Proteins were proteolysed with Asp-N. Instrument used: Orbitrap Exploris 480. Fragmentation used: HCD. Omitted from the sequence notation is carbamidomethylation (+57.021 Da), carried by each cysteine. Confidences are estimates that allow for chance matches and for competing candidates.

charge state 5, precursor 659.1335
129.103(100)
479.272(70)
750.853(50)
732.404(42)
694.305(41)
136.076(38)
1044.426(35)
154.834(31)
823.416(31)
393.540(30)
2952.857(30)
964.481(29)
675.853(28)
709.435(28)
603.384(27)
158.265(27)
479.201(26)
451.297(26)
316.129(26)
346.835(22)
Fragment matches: y8 = 1044.426 | y11^2 = 694.305 | y12^2 = 750.853 | b11^2 = 675.853 | b12^2 = 732.404 | Y immonium = 136.076
Likeliest peptide: DKLKTCTFKDIITNLLNTKLDCKYDCA (prob. 0.60); alternatively something unlisted (prob. 0.40)